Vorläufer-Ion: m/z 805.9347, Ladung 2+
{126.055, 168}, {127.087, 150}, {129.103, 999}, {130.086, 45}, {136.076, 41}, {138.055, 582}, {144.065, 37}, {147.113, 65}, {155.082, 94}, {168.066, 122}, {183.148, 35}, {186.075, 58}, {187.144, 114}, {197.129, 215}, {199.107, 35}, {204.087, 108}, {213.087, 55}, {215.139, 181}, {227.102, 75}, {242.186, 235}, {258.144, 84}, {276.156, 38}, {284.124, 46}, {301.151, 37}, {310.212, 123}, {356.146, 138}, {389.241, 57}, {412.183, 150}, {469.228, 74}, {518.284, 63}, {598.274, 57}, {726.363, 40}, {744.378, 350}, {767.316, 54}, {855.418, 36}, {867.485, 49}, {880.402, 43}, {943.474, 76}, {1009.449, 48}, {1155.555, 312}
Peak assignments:
y1 +K: 147.11
y2 +E: 276.16
y3 +L: 389.24
y4 +E: 518.28
y6 +PE: 744.38
y8 +AQ: 943.47
y10 +PD: 1155.56
b2 +IT: 215.14
y1-H2O: 129.10
y1-NH3: 130.09
y2-H2O: 258.14
y6-H2O: 726.36
y7-NH3: 855.42
b2-H2O: 197.13
b3-H2O: 310.21
a2: 187.14
PDA internal: 284.12
PEE internal: 356.15
PDAQ internal: 412.18
PEEL internal: 469.23
PEELE internal: 598.27
Suggested sequence: ITLKPDAQPEELEK, confident
Modified residues: none; Elemental formula: C71H119N17O25; Theoretical neutral mass: 1609.8563 Da; Precursor error: -0.9 ppm; Explained intensity: 62%; Bond coverage: 8 of 13; From protein: Inhibitor I9 domain-containing protein (IFM60648_02395, A0ABQ0ZXH9); Protein positions: 6-19; Order not shown by the fragments: I1-T2, L3-K4, P5-D6, A7-Q8, P9-E10

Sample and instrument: Trypsin shaving of the conidial surface of four Aspergillus species (A. fumigatus, A. fischeri, A. oerlinghausenensis, A. lentulus) in resting and swollen (4 h germinated) conidia. The aim is to find surface proteins unique to A. fumigatus. Three biological replicates per species. Sample conditions: material: conidial surface peptides (trypsin shaving); medium: potato dextrose agar. Enzyme used for proteolysis: trypsin. Analysis was carried out on Q Exactive HF.